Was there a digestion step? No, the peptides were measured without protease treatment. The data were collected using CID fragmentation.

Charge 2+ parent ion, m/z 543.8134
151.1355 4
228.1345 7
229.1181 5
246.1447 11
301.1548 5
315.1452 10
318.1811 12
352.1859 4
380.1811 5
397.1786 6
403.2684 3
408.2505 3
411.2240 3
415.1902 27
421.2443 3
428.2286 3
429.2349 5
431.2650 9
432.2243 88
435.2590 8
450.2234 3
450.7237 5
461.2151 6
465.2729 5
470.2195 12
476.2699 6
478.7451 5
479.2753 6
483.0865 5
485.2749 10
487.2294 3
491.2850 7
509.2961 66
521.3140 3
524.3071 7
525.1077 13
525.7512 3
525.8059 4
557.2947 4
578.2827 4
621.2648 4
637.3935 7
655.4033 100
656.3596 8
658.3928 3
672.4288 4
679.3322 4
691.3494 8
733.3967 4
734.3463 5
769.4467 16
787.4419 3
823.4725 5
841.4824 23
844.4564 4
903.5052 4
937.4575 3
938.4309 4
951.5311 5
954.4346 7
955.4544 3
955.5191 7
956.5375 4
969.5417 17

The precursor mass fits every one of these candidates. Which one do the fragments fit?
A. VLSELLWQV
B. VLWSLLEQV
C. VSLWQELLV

Best fit: A
Compare the matched b and y ions: 8 for A, 3 for B and 2 for C.

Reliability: 99%
Annotation: 228.1345: y2-H2O+, 229.1181: y2-NH3+, 246.1447: y2+, 315.1452: int WQ, 411.2240: b4-H2O+, 428.2286: int LWQ, 429.2349: b4+, 432.2243: y3+, 524.3071: b5-H2O+, 637.3935: b6-H2O+, 655.4033: b6+, 658.3928: y5+, 787.4419: y6+, 823.4725: b7-H2O+, 841.4824: b7+, 951.5311: b8-H2O+, 969.5417: b8+